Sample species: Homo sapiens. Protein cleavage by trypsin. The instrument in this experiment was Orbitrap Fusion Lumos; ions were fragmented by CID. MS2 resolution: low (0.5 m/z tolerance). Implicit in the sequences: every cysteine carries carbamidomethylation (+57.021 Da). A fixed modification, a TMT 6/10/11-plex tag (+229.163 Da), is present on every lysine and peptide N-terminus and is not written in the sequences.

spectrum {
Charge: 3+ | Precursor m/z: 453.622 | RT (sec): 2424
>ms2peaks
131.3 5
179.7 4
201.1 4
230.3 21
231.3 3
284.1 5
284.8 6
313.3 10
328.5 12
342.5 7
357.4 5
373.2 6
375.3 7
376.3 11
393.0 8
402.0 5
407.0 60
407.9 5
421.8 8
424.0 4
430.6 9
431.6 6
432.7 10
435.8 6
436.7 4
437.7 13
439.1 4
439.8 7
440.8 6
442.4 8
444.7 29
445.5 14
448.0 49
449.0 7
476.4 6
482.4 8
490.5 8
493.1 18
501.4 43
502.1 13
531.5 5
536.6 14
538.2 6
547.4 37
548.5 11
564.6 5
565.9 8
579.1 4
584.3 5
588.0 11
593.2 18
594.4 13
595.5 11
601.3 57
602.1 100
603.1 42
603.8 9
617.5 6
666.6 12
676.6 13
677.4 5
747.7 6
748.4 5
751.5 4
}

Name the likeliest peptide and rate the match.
{"RLIAEGNK": "98%"}

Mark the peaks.
342.5 is b4^2+, 376.3 is y1, 407.0 is b5^2+, 430.6 is y6^2+, 448.0 is parent-H2O^3+, 482.4 is b2-NH3, 490.5 is y2, 547.4 is y3, 548.5 is y3 iso1, 676.6 is y4

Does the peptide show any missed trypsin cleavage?
1; cleavage was missed after R1.

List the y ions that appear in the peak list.
y1, y2, y3, y4 and y6.

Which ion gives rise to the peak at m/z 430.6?
m/z 430.6 is labelled y6^2+, which refers to the last 6 residues (IAEGNK), charge 2+.